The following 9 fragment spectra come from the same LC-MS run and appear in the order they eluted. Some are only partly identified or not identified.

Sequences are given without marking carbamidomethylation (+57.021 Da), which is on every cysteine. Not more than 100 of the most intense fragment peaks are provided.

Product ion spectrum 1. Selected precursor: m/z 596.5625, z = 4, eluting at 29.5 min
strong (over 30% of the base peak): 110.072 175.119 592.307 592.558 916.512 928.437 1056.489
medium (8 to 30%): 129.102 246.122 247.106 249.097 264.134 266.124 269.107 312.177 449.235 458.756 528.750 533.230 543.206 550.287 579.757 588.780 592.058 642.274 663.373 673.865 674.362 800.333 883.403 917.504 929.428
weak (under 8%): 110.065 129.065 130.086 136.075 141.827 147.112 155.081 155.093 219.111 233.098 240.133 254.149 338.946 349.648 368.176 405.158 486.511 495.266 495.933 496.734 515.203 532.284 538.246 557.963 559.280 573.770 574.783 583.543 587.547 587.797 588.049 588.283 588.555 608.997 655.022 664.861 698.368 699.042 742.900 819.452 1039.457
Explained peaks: 175.119 y1 +R | 312.177 y2 +H | 449.235 y3 +H | 550.287 y4 +T | 663.373 y5 +L | 819.452 y7 +GV | 916.512 y8 +P | 458.756 y8²⁺ | 673.865 y12²⁺ | 495.266 y13³⁺ +H | 532.284 y4-H2O | 664.861 y12-H2O²⁺ | 405.158 b3-H2O | 543.206 b4-NH3 | 642.274 b5-NH3 | 883.403 b7-NH3 | 264.134 a2 | 592.058 precursor-H2O⁴⁺ | 592.307 precursor-NH3⁴⁺ | 155.081 internal PG | 254.149 internal PGV | 266.124 internal QH | 269.107 internal MH | 368.176 internal MHV | 110.072 immonium H | 136.075 immonium Y | 592.558 precursor-NH3⁴⁺ isotope | 674.362 y12²⁺ isotope
Hits:
1. QYMHVLQHSSQKPGVLTHHR, 90%
Calculated mass: 2382.2128 Da
Matched intensity: 58%
Source protein: Protein FAM216A (FAM216A, Q8WUB2)

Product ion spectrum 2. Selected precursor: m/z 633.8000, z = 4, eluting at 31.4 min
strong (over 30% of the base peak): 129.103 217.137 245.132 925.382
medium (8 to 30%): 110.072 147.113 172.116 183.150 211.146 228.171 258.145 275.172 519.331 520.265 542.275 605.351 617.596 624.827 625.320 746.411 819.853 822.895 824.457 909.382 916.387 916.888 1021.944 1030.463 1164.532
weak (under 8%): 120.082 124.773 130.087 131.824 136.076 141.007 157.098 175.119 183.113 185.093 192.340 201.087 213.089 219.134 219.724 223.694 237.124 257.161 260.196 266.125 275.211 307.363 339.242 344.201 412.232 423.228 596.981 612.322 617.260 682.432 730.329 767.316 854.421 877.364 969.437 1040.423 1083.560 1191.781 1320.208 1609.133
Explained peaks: 147.113 y1 +K | 275.172 y2 +Q | 412.232 y3 +H | 854.421 y7 | 969.437 y8 +D | 925.382 y16²⁺ | 617.260 y16³⁺ | 1030.463 y18²⁺ +PL | 245.132 b2 +ML | 344.201 b3 +V | 682.432 b6 +KPL | 129.103 y1-H2O | 130.087 y1-NH3 | 257.161 y2-H2O | 258.145 y2-NH3 | 767.316 y13-NH3²⁺ | 916.387 y16-H2O²⁺ | 1021.944 y18-NH3²⁺ | 217.137 a2 | 339.242 internal KPL | 423.228 internal PLPD | 110.072 immonium H | 617.596 y16³⁺ isotope | 916.888 y16-H2O²⁺ isotope
Hits:
1. MLVKPLPDSEEEGHDNQEAHQK isolated at M+1, 90%
Calculated mass: 2530.1758 Da
Matched intensity: 55%
Source protein: Nuclear receptor coactivator 2 (NCOA2, Q15596)

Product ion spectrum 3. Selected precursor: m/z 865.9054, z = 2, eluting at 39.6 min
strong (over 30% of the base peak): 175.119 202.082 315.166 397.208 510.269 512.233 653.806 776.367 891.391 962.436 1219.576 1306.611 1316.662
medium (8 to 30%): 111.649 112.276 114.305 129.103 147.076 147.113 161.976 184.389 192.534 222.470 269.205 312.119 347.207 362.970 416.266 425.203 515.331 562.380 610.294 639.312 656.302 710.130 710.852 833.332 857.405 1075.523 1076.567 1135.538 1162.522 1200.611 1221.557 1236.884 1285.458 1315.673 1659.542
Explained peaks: 175.119 y1 +R | 347.207 y3 +TA | 510.269 y4 +Y | 639.312 y5 +E | 776.367 y6 +H | 891.391 y7 +D | 962.436 y8 +A | 1075.523 y9 +L | 1219.576 y11 +GS | 610.294 y11²⁺ | 1306.611 y12 +S | 653.806 y12²⁺ | 312.119 b3 +(-17.03)-QEA | 425.203 b4 +L | 512.233 b5 +S | 1221.557 b12 | 397.208 a4 | 857.405 precursor-NH3²⁺
Hits:
1. (-17.03)-QEALSGSLADHEYTAR, 99%
Calculated mass: 1729.7907 Da
Matched intensity: 55%
Source protein: Histone lysine demethylase PHF8 (PHF8, Q9UPP1)

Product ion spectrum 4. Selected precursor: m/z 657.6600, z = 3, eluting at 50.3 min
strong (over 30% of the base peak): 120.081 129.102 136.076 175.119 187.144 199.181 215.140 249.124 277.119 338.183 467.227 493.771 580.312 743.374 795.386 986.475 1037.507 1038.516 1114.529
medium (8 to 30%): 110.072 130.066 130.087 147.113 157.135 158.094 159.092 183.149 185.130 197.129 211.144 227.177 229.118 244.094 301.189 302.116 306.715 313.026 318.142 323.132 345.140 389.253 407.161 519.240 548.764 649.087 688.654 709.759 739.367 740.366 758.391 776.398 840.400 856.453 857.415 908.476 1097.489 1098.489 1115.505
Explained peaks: 175.119 y1 +R | 338.183 y2 +Y | 467.227 y3 +E | 580.312 y4 +L | 743.374 y5 +Y | 857.415 y6 +N | 986.475 y7 +E | 1114.529 y8 +Q | 227.177 b2 +LL | 856.453 b7 | 158.094 y1-NH3 | 840.400 y6-NH3 | 1097.489 y8-NH3 | 548.764 y8-H2O²⁺ | 740.366 b6-NH3 | 199.181 a2 | 187.144 internal LT-CO | 197.129 internal LT-H2O | 215.140 internal LT | 244.094 internal QD | 302.116 internal DW | 345.140 internal TQD | 136.076 immonium Y | 159.092 immonium W | 1098.489 y8-NH3 isotope
Hits:
1. LLTQDWVQENYLEYR isolated at M+1, 85%
Calculated mass: 1968.9581 Da
Matched intensity: 57%

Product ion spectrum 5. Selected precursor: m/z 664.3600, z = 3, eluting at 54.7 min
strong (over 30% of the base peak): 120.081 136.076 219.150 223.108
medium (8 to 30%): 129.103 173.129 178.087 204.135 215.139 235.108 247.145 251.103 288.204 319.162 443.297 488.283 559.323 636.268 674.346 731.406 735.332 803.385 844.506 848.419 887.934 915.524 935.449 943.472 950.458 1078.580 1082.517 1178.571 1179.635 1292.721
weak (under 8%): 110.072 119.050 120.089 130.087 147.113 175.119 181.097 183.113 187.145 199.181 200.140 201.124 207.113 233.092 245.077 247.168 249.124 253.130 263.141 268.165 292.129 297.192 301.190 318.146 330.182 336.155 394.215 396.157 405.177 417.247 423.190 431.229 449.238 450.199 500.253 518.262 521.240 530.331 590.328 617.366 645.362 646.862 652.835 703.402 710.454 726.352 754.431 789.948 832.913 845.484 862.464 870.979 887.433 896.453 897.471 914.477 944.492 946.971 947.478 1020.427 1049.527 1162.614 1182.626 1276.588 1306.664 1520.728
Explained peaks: 147.113 y1 +K | 443.297 y4 +PAK | 530.331 y5 +S | 617.366 y6 +S | 731.406 y7 +N | 915.524 y9 +AI | 1078.580 y10 +Y | 1179.635 y11 +T | 590.328 y11²⁺ | 1292.721 y12 +I | 646.862 y12²⁺ | 703.402 y13²⁺ +L | 870.979 y16²⁺ +YAT | 251.103 b2 +YS | 129.103 y1-H2O | 130.087 y1-NH3 | 1162.614 y11-NH3 | 862.464 y16-NH3²⁺ | 233.092 b2-H2O | 396.157 b3-H2O | 223.108 a2 | 297.192 internal PAK | 318.146 internal YAT-H2O | 336.155 internal YAT | 423.190 internal SYAT | 449.238 internal YATL | 136.076 immonium Y
Hits:
1. YSYATLITYAINSSPAKK, 90%
Calculated mass: 1990.0411 Da
Matched intensity: 38%
Source protein: Forkhead box protein J2 (FOXJ2, Q9P0K8)

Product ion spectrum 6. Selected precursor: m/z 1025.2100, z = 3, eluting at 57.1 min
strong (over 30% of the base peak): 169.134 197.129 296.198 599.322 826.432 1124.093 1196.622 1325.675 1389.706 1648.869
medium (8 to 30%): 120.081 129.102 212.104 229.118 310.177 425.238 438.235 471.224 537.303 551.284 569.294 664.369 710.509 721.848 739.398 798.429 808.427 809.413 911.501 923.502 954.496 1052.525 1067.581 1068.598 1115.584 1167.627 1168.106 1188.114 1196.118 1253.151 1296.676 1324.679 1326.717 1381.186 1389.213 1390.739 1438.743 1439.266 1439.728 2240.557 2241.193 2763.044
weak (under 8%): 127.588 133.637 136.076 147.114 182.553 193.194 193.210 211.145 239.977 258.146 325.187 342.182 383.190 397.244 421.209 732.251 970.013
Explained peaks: 147.114 y1 +K | 310.177 y2 +Y | 438.235 y3 +Q | 537.303 y4 +V | 911.501 y7 +LNF | 1067.581 y9 +GV | 1324.679 y11 +EQ | 1648.869 y14 +PNI | 1124.093 y19²⁺ | 1196.118 y21²⁺ +GS | 1389.213 y25²⁺ | 1438.743 y26²⁺ +V | 197.129 b2 +PV | 296.198 b3 +V | 425.238 b4 +E | 569.294 b6 +GS | 739.398 b8 +LG | 826.432 b9 +S | 129.102 y1-H2O | 421.209 y3-NH3 | 1115.584 y19-NH3²⁺ | 551.284 b6-H2O | 664.369 b7-H2O | 808.427 b9-H2O | 809.413 b16-H2O²⁺ | 169.134 a2 | 397.244 a4 | 212.104 internal PN | 229.118 internal VE | 258.146 internal EK | 325.187 internal PNI | 342.182 internal PPF | 471.224 internal PPFE | 599.322 internal PPFEK | 120.081 immonium F | 136.076 immonium Y | 1196.622 y21²⁺ isotope | 1325.675 y11 isotope | 1389.706 y25²⁺ isotope
Hits:
1. PVVEGSLGSPPFEKPNIEQGVLNFVQYK isolated at M+1, 90%
Calculated mass: 3071.5968 Da
Matched intensity: 77%
Source protein: Histone acetyltransferase KAT2A (KAT2A, Q92830)

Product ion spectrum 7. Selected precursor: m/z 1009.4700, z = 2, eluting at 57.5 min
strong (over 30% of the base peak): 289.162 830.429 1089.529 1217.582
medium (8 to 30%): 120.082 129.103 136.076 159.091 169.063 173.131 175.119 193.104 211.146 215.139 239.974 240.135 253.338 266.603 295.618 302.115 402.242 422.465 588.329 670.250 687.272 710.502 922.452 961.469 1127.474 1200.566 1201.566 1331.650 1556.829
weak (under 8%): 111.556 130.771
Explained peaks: 175.119 y1 +R | 289.162 y3 +GG | 402.242 y4 +L | 588.329 y5 +W | 830.429 y8 +GGQ | 961.469 y9 +M | 1089.529 y10 +Q | 1217.582 y11 +Q | 302.115 b2 +WD | 687.272 b6 | 1200.566 y11-NH3 | 670.250 b6-NH3 | 159.091 immonium W | 1201.566 y11-NH3 isotope
Hits:
1. WDAENAIQQMGGQWLGGR isolated at M+1, 85%
Calculated mass: 2015.9272 Da
Matched intensity: 64%
Source protein: Cytotoxic granule associated RNA binding protein TIA1 (TIA1, P31483)

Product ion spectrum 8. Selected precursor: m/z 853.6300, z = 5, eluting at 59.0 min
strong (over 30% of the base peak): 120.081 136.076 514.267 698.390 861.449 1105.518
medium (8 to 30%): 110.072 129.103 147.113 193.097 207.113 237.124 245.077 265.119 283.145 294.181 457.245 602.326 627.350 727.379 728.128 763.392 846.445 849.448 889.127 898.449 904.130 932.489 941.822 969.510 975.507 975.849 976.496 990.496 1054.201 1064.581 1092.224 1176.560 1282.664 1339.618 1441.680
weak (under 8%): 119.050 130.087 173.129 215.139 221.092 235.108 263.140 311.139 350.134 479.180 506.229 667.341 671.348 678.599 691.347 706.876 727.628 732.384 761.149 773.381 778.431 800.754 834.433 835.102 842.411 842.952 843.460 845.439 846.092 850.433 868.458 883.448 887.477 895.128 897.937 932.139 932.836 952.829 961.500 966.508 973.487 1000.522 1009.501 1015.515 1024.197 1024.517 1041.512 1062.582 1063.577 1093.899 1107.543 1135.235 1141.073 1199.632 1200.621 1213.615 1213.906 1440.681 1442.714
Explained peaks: 147.113 y1 +K | 294.181 y2 +F | 457.245 y3 +Y | 514.267 y4 +G | 627.350 y5 +I | 698.390 y6 +A | 861.449 y7 +Y | 990.496 y8 +E | 1105.518 y9 +D | 1176.560 y10 +A | 1339.618 y11 +Y | 1440.681 y12 +T | 961.500 y23³⁺ | 221.092 b2 +GY | 506.229 b9²⁺ | 691.347 b12²⁺ +LKE | 897.937 b15²⁺ +YHI | 1200.621 b20²⁺ | 800.754 b20³⁺ | 904.130 b22³⁺ +YF | 941.822 b23³⁺ +L | 975.507 b24³⁺ +T | 129.103 y1-H2O | 130.087 y1-NH3 | 842.411 y14-NH3²⁺ | 1282.664 y21-H2O²⁺ | 193.097 a2 | 207.113 internal YA-CO | 215.139 internal LT | 235.108 internal YA | 237.124 internal TY-CO | 245.077 internal DE | 265.119 internal TY | 283.145 internal YF-CO | 311.139 internal YF | 350.134 internal YAD | 479.180 internal YADE | 110.072 immonium H | 120.081 immonium F | 136.076 immonium Y | 975.849 b24³⁺ isotope | 1441.680 y12 isotope
Hits:
1. GYGTHLMNHLKEYHIKHNILYFLTYADEYAIGYFK isolated at M+1, 70%
2. GYGTHLMNHLKEYHIKHN(+0.98)ILYFLTYADEYAIGYFK, 15%
Source protein: Histone acetyltransferase KAT2A (KAT2A, Q92830)

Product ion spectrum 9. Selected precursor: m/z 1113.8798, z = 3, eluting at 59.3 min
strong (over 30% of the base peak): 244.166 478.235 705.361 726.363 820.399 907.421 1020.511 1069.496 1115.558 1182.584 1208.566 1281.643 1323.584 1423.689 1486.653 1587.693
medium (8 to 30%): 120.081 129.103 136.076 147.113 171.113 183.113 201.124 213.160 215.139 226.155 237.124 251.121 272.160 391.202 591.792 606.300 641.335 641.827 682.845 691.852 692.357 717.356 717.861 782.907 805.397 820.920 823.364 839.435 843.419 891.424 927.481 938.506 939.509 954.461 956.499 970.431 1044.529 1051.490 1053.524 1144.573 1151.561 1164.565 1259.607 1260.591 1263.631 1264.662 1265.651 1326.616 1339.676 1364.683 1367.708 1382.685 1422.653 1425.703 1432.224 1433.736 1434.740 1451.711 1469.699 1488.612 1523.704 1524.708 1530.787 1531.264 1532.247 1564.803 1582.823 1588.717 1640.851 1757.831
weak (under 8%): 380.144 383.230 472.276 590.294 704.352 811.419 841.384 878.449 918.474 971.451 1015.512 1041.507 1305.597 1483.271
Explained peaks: 147.113 y1 +K | 244.166 y2 +P | 391.202 y3 +M(+15.99) | 478.235 y4 +S | 606.300 y5 +Q | 705.361 y6 +V | 820.399 y7 +D | 907.421 y8 +S | 1020.511 y9 +L | 1151.561 y10 +M | 1208.566 y11 +G | 1323.584 y12 +D | 1486.653 y13 +Y | 1587.693 y14 +T | 1757.831 y16 +GL | 823.364 b8 | 970.431 b9 +F | 1069.496 b10 +V | 1182.584 b11 +L | 591.792 b11²⁺ | 1281.643 b12 +V | 641.335 b12²⁺ | 1382.685 b13 +T | 691.852 b13²⁺ | 1469.699 b14 +S | 1582.823 b15 +L | 927.481 b18²⁺ +GLT | 129.103 y1-H2O | 226.155 y2-H2O | 843.419 y8-CH4SO | 1144.573 y11-CH4SO | 1305.597 y12-H2O | 1422.653 y13-CH4SO | 1523.704 y14-CH4SO | 1051.490 b10-H2O | 1164.565 b11-H2O | 1263.631 b12-H2O | 1364.683 b13-H2O | 682.845 b13-H2O²⁺ | 1451.711 b14-H2O | 726.363 b14-H2O²⁺ | 1564.803 b15-H2O | 782.907 b15-H2O²⁺ | 811.419 b16-H2O²⁺ | 918.474 b18-H2O²⁺ | 1588.717 b30-NH3²⁺ | 201.124 a2 | 1041.507 a10 | 171.113 internal LG | 213.160 internal VL | 215.139 internal LT | 272.160 internal GLT | 380.144 internal TYD | 120.081 immonium F | 136.076 immonium Y | 692.357 b13²⁺ isotope | 1524.708 y14-CH4SO isotope
Hits:
1. EVDPTGHSFVLVTSLGLTYDGMLSDVQSM(+15.99)PK, 99%
Calculated mass: 3338.6050 Da
Matched intensity: 69%
Source protein: Melanoma-associated antigen 10 (MAGEA10, P43363)

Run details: The sample originates from Homo sapiens. Protease used: trypsin. Fragmented using HCD.